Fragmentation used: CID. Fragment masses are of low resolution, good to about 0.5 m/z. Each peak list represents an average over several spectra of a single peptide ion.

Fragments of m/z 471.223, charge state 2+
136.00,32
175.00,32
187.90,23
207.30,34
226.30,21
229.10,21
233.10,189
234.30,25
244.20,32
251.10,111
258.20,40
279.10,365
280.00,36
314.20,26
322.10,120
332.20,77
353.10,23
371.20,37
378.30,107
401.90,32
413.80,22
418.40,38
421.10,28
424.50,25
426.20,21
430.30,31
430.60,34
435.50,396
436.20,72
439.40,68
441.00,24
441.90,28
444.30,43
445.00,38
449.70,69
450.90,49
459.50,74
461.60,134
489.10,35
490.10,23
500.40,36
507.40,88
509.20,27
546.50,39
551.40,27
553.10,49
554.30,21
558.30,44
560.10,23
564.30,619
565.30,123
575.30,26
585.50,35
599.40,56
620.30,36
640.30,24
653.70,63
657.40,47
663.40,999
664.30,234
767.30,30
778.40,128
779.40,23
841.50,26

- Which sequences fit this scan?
  YDVEIM[+15.9949]R (almost certain)

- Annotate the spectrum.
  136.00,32 [?]
175.00,32 [?]
187.90,23 [?]
207.30,34 [?]
226.30,21 [?]
229.10,21 [?]
233.10,189 [?]
234.30,25 [?]
244.20,32 [?]
251.10,111 [a2]
258.20,40 [?]
279.10,365 [b2]
280.00,36 [?]
314.20,26 [?]
322.10,120 [y2]
332.20,77 [?]
353.10,23 [?]
371.20,37 [?]
378.30,107 [b3]
401.90,32 [?]
413.80,22 [?]
418.40,38 [?]
421.10,28 [?]
424.50,25 [?]
426.20,21 [?]
430.30,31 [?]
430.60,34 [?]
435.50,396 [y3]
436.20,72 [?]
439.40,68 [?]
441.00,24 [?]
441.90,28 [?]
444.30,43 [?]
445.00,38 [?]
449.70,69 [?]
450.90,49 [?]
459.50,74 [?]
461.60,134 [?]
489.10,35 [?]
490.10,23 [?]
500.40,36 [?]
507.40,88 [b4]
509.20,27 [?]
546.50,39 [?]
551.40,27 [?]
553.10,49 [?]
554.30,21 [?]
558.30,44 [?]
560.10,23 [?]
564.30,619 [y4]
565.30,123 [y4 M+1]
575.30,26 [?]
585.50,35 [?]
599.40,56 [?]
620.30,36 [b5]
640.30,24 [?]
653.70,63 [?]
657.40,47 [?]
663.40,999 [y5]
664.30,234 [y5 M+1]
767.30,30 [b6]
778.40,128 [y6]
779.40,23 [y6 M+1]
841.50,26 [?]

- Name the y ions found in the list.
  y2, y3, y4, y5 and y6.